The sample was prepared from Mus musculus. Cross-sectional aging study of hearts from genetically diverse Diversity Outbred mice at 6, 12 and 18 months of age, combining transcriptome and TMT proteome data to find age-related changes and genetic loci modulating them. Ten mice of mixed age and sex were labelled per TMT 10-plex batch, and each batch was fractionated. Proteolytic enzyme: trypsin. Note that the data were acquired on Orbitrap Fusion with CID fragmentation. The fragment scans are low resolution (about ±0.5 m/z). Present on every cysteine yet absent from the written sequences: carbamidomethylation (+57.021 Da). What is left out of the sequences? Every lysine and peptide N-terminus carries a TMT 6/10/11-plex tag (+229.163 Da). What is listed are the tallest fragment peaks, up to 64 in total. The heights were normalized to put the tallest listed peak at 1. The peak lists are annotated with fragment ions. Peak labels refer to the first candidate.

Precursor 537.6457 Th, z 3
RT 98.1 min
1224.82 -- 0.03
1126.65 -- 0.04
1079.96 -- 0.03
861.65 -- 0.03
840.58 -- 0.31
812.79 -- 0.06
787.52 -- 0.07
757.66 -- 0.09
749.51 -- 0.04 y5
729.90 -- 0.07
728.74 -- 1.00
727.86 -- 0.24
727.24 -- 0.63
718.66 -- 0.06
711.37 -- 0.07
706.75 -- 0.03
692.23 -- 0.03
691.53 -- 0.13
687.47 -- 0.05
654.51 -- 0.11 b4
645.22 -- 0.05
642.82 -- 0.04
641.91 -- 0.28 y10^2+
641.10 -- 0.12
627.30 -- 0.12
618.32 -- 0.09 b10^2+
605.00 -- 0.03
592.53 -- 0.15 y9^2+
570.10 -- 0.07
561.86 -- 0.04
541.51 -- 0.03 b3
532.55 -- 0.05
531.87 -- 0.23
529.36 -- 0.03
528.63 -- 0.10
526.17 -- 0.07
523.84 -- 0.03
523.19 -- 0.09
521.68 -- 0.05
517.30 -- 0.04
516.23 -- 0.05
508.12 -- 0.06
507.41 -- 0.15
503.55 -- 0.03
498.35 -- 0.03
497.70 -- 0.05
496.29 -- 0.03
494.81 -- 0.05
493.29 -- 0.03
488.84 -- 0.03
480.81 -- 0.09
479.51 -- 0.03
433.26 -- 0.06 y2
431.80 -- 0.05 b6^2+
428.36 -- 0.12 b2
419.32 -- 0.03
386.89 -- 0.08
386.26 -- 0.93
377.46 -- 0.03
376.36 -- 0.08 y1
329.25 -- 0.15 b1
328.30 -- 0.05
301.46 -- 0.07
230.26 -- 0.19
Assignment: VVLLGEGCVGK with a sodium ion in place of a proton (+21.982 Da); the site is not settled
P(correct): 0.90
From protein: Ras-related protein Rab-21 (Rab21, P35282); Location: 20-30; Neutral mass: 1609.915 Da